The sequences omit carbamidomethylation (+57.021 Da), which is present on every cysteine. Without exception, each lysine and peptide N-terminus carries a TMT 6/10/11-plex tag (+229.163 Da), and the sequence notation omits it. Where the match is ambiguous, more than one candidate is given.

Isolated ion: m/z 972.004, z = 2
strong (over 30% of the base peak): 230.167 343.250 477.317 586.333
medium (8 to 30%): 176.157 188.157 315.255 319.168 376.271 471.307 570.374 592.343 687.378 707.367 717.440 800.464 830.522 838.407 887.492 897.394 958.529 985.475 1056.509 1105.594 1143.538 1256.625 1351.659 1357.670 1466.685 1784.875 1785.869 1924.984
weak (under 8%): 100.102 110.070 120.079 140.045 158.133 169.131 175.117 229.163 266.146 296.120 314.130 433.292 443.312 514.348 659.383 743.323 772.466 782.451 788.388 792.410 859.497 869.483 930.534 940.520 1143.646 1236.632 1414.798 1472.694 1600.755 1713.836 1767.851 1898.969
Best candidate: LQDTLSAFMDDTK (confidence 99%)
Modified residues: only the fixed ones
Backbone bonds with an ion: 12 of 12
From protein: Ubiquitin carboxyl-terminal hydrolase 47 C-terminal domain-containing protein (NEMVEDRAFT_v1g223984, A7T8Z5)
Position in protein: 67-79
Annotation: F immonium 120.08, cleaved tag 230.17, a1 315.26, b1 343.25, y1 376.27, a2 443.31, b2 471.31, y2 477.32, b3 586.33, y3 592.34, a4 659.38, b4 687.38, y4 707.37, a5 772.47, b5-18 782.45, b5 800.46, y5 838.41, a6 859.50, b6-18 869.48, b6 887.49, a7 930.53, b7-18 940.52, b7 958.53, y6 985.48, y7 1056.51, b8 1105.59, y8 1143.54, b9 1236.63, y9 1256.63, b10 1351.66, y10 1357.67, b11 1466.69, y11 1472.69, y12 1600.76

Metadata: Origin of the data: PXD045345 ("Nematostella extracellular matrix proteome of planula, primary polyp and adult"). Organism(s): Nematostella vectensis. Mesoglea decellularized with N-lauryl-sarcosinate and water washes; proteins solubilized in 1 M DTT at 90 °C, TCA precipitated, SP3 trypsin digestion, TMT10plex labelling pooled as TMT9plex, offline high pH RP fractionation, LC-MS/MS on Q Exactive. Sample conditions: material: decellularized mesoglea (extracellular matrix). The proteins were cleaved with trypsin. Instrument | Q Exactive.